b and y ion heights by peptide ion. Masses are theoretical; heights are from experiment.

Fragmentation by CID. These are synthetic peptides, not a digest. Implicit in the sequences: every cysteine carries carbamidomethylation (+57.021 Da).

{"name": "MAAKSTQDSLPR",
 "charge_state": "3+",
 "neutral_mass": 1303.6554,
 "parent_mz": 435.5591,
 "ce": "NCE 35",
 "x": [587.315, 551.796, 203.085, 175.119, 417.195, 472.288, 272.172, 359.681, 385.256, 516.278, 517.253, 201.612, 460.711, 274.122, 718.355, 903.453],
 "y": [100, 41, 9, 8, 8, 8, 7, 5, 5, 5, 3, 2, 2, 1, 1, 1],
 "assignment": ["y5", "y10++", "b2", "y1", "b8++", "y4", "y2", "b7++", "y3", "y9++", "b10++", "b4++", "b9++", "b3", "b7", "y8"]}

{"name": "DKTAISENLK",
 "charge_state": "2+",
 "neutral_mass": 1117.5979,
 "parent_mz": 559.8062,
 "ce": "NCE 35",
 "x": [875.483, 774.436, 590.314, 502.293, 703.398, 244.129, 529.298, 345.177, 416.214, 503.282, 972.500, 374.240, 616.330, 745.373, 859.416, 260.197],
 "y": [100, 58, 47, 42, 33, 27, 21, 12, 11, 8, 7, 6, 3, 3, 3, 1],
 "assignment": ["y8", "y7", "y5", "y9++", "y6", "b2", "b5", "b3", "b4", "y4", "b9", "y3", "b6", "b7", "b8", "y2"]}

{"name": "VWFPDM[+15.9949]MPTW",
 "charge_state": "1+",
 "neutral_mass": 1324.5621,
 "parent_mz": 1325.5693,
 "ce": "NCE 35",
 "x": [893.353, 1040.422, 923.379, 1121.479, 681.273, 792.339, 534.238, 403.198, 645.303, 1020.432, 1226.501],
 "y": [100, 91, 63, 11, 5, 5, 3, 2, 2, 2, 2],
 "assignment": ["y7", "y8", "b7", "b9", "y5", "b6", "y4", "y3", "b5", "b8", "y9"]}

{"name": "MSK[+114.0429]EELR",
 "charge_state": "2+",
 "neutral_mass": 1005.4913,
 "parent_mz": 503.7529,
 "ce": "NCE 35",
 "x": [438.233, 394.717, 546.288, 288.203, 788.426, 875.458, 417.246, 719.303, 461.218, 175.119, 590.260, 832.387, 219.080, 416.697, 295.634],
 "y": [100, 81, 74, 73, 47, 40, 33, 33, 31, 23, 17, 16, 8, 4, 2],
 "assignment": ["y6++", "y5++", "y4", "y2", "y5", "y6", "y3", "b5", "b3", "y1", "b4", "b6", "b2", "b6++", "b4++"]}

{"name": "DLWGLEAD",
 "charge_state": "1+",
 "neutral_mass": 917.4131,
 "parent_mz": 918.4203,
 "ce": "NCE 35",
 "x": [785.383, 714.346, 585.303, 690.309, 504.230, 472.219, 803.393, 415.198, 447.209],
 "y": [100, 64, 31, 26, 11, 10, 4, 3, 2],
 "assignment": ["b7", "b6", "b5", "y6", "y5", "b4", "y7", "b3", "y4"]}

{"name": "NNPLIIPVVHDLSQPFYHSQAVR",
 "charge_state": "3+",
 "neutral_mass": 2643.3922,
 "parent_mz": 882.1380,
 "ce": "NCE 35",
 "x": [990.508, 1047.050, 1208.660, 1103.592, 1104.558, 860.437, 1160.134, 552.314, 861.519, 665.398, 439.230, 716.870, 774.384, 1043.049, 560.315, 660.328, 697.374, 892.447, 974.520, 1186.113, 1235.647, 326.146, 606.840, 762.451, 770.928, 819.454, 842.913, 941.982, 960.588, 1007.506, 1086.565, 1150.595, 1212.674, 1319.649, 1432.733, 504.257, 663.382, 1097.647],
 "y": [100, 78, 52, 40, 18, 15, 15, 11, 10, 7, 6, 5, 5, 5, 4, 4, 4, 4, 4, 4, 4, 2, 2, 2, 2, 2, 2, 2, 2, 2, 2, 2, 2, 2, 2, 1, 1, 1],
 "assignment": ["y17++", "y18++", "y21++", "y19++", "y9", "y7", "y20++", "b5", "b8", "b6", "b4", "y12++", "y13++", "b18++", "y5", "y11++", "y6", "y15++", "b17++", "b21++", "b22++", "b3", "b11++", "b7", "b14++", "b15++", "y14++", "y16++", "b9", "y8", "b19++", "b20++", "b11", "y11", "y12", "y8++", "b12++", "b10"]}

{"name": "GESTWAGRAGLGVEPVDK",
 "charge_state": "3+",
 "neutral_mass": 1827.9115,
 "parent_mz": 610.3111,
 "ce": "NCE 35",
 "x": [543.770, 743.393, 634.852, 821.931, 686.372, 727.891, 572.281, 599.333, 587.304, 778.415, 458.261, 621.815, 274.103, 561.230, 841.910, 487.228, 856.477, 632.267, 428.742, 913.499, 372.200, 375.151, 492.772, 784.397, 973.449, 845.390, 916.427, 187.071, 423.199, 457.253, 570.822, 734.863, 984.536, 1086.533, 262.140, 294.155, 343.690, 689.289, 1143.554],
 "y": [100, 94, 87, 63, 60, 57, 46, 45, 38, 38, 30, 24, 14, 14, 12, 11, 11, 10, 8, 6, 5, 5, 5, 5, 5, 4, 4, 3, 3, 3, 3, 3, 3, 3, 2, 2, 2, 1, 1],
 "assignment": ["b11++", "y7", "y13++", "y16++", "y6", "y14++", "b12++", "y12++", "y5", "y15++", "y4", "b13++", "b3", "b5", "b17++", "b10++", "y8", "b6", "y8++", "y9", "y7++", "b4", "y10++", "b16++", "b10", "b8", "b9", "b2", "b8++", "y9++", "y11++", "b15++", "y10", "b11", "y2", "y5++", "y6++", "b7", "b12"]}

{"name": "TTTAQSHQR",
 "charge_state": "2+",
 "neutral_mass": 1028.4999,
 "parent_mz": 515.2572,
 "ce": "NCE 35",
 "x": [414.210, 527.268, 655.327, 827.412, 303.178, 726.364, 727.337, 440.236, 464.733, 503.246, 175.119, 363.686, 855.396, 203.103, 304.150, 328.167, 375.187, 590.278, 428.201],
 "y": [100, 58, 58, 52, 38, 37, 37, 30, 28, 27, 17, 14, 13, 10, 8, 6, 6, 4, 3],
 "assignment": ["y7++", "y4", "y5", "y7", "y2", "y6", "b7", "y3", "y8++", "b5", "y1", "y6++", "b8", "b2", "b3", "y5++", "b4", "b6", "b8++"]}

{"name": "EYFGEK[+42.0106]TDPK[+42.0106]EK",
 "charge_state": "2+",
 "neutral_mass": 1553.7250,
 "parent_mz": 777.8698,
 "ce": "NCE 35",
 "x": [759.388, 631.817, 543.314, 929.494, 658.341, 1115.558, 1012.426, 713.348, 897.399, 796.351, 626.246, 558.283, 1408.627, 1262.626, 1058.536, 1279.584, 440.182, 446.261, 704.817, 276.155, 293.113, 529.772, 640.296, 465.251, 497.203, 555.243],
 "y": [100, 71, 57, 44, 43, 23, 21, 11, 11, 10, 8, 7, 7, 6, 4, 4, 3, 3, 3, 2, 2, 2, 2, 1, 1, 1],
 "assignment": ["y6", "y10++", "y4", "y7", "y5", "y9", "b8", "y11++", "b7", "b6", "b5", "y9++", "b11", "y10", "y8", "b10", "b3", "y3", "b11++", "y2", "b2", "y8++", "b10++", "y7++", "b4", "b9++"]}

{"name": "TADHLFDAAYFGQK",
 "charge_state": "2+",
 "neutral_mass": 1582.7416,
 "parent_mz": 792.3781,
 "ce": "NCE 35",
 "x": [1046.494, 648.822, 1159.578, 538.262, 784.399, 899.426, 706.336, 800.357, 942.432, 642.325, 685.330, 1105.495, 713.362, 479.261, 425.178, 1252.563, 871.394, 332.193, 1437.643, 1296.637, 1309.585, 741.854, 1411.664],
 "y": [100, 40, 37, 33, 32, 32, 23, 18, 17, 16, 15, 15, 13, 12, 10, 10, 9, 6, 5, 3, 3, 2, 2],
 "assignment": ["y9", "y11++", "y10", "b5", "y7", "y8", "y12++", "b7", "b9", "y5", "b6", "b10", "y6", "y4", "b4", "b11", "b8", "y3", "b13", "y11", "b12", "y13++", "y12"]}

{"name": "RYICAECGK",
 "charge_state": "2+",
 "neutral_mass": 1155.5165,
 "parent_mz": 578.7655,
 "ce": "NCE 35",
 "x": [793.366, 364.165, 953.397, 1010.418, 664.324, 433.256, 724.275, 564.245, 593.286, 204.134, 1000.423, 493.208, 837.359, 320.172, 397.187],
 "y": [100, 51, 34, 30, 20, 15, 14, 12, 12, 10, 10, 8, 6, 3, 2],
 "assignment": ["b6", "y3", "b7", "b8", "b5", "b3", "y6", "y5", "b4", "y2", "y8", "y4", "y7", "b2", "b6++"]}

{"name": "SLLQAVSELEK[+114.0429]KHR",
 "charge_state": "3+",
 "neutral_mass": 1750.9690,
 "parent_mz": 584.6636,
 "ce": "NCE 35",
 "x": [776.434, 719.892, 720.906, 655.862, 656.859, 620.344, 570.810, 201.123, 314.207, 513.303, 527.294, 442.266, 462.772, 612.372, 789.436, 811.453, 832.976, 312.178, 341.709, 682.411, 699.404],
 "y": [100, 68, 68, 59, 53, 26, 15, 13, 9, 4, 4, 3, 2, 2, 2, 2, 2, 1, 1, 1, 1],
 "assignment": ["y12++", "y11++", "b12++", "y10++", "b11++", "y9++", "y8++", "b2", "b3", "b5", "y7++", "b4", "y6++", "b6", "b13++", "y5", "y13++", "y2", "y4++", "y4", "b7"]}